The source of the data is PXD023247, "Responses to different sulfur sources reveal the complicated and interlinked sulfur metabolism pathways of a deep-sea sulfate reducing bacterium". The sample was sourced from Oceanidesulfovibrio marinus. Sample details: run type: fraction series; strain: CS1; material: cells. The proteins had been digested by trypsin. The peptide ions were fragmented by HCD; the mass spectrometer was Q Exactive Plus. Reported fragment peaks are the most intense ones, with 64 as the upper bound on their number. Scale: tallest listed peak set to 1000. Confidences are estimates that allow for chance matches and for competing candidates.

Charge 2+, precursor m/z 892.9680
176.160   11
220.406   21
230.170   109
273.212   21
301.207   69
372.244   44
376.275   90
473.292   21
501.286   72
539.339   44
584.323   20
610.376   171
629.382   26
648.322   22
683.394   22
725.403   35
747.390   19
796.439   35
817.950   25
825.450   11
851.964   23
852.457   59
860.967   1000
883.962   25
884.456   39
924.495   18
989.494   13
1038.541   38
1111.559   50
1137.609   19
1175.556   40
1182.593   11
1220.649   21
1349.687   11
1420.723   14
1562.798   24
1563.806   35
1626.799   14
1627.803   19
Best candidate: [TMT6plex]-AAEM[Oxidation]VNQADAYK[TMT6plex] (secure, 99%)
PTMs: a TMT 6/10/11-plex tag on the N-terminus, oxidation on M4 and a TMT 6/10/11-plex tag on K12
Molecular formula: C71[13C]8H127N17[15N]2O25S
Error: +1.9 ppm
Matched intensity: 89%
Taxon: Oceanidesulfovibrio marinus
Measured neutral mass: 1783.921 Da
What each peak is: 230.17 = tag ion, 273.21 = a1+, 301.21 = b1+, 372.24 = b2+, 376.28 = y1+, 473.29 = a3+, 501.29 = b3+, 539.34 = y2+, 584.32 = b4-CH4SO+, 610.38 = y3+, 648.32 = b4+, 683.39 = b5-CH4SO+, 725.40 = y4+, 747.39 = b5+, 796.44 = y5+, 860.97 = p-CH4SO++, 883.96 = p-H2O++, 884.46 = p-NH3++, 924.50 = y6+, 989.49 = b7+, 1038.54 = y7+, 1111.56 = b9-CH4SO+, 1137.61 = y8+, 1175.56 = b9+, 1182.59 = b10-CH4SO+, 1220.65 = y9-CH4SO+, 1349.69 = y10-CH4SO+, 1420.72 = y11-CH4SO+